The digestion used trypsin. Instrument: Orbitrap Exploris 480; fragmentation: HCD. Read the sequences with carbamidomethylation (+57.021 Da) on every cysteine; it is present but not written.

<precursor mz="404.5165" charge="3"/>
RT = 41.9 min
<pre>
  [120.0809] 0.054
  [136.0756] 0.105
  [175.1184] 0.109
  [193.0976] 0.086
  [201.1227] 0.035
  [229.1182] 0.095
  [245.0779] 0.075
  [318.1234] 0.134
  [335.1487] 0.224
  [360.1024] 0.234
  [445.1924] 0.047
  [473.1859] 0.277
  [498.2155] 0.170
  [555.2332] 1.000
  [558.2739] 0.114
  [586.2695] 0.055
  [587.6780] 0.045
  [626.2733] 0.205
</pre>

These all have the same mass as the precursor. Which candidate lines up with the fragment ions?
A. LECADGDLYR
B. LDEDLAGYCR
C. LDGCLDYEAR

B
Matched fragment ions of the b and y series: 1 for A, 8 for B and 2 for C.

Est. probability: 99%
Annotation:
136.08 imm Y
175.12 y1
201.12 a2
229.12 b2
245.08 internal DE
318.12 y2-NH3
335.15 y2
360.10 internal DED
445.19 a4
473.19 b4
498.22 y3
555.23 y4
558.27 a5
586.27 b5
626.27 y5